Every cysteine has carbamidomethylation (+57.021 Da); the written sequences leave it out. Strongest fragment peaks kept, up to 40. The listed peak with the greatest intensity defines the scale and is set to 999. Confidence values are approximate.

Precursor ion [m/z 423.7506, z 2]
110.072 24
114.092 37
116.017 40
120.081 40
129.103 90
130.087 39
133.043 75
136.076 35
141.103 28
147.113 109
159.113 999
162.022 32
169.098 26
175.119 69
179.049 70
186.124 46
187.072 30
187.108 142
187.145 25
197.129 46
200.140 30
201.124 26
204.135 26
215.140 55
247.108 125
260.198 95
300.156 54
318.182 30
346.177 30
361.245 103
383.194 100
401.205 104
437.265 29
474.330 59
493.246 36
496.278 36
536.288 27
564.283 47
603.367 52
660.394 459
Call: SVGEITLK, almost certain, 99%
Modified residues: none
Chemical formula: C37H67N9O13
Monoisotopic mass: 845.4858 Da
Error: +1.0 ppm
Matched intensity: 71%
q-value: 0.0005
Residues the ladder does not order: S1-V2
Ion assignments: 129.103 (y1-H2O); 130.087 (y1-NH3); 147.113 (y1); 159.113 (a2); 169.098 (b2-H2O); 187.072 (int(GE)); 187.108 (b2); 187.145 (int(IT-CO)); 197.129 (int(IT-H2O)); 215.140 (int(IT)); 260.198 (y2); 300.156 (int(GEI)); 361.245 (y3); 401.205 (int(GEIT)); 474.330 (y4); 603.367 (y5); 660.394 (y6)

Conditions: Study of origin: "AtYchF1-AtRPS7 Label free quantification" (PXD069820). The material is from Arabidopsis thaliana. The sample: material: whole seedlings; time: 11 days old. Peptides were produced with trypsin as the protease. Fragmentation: HCD; instrument: Orbitrap Fusion Lumos.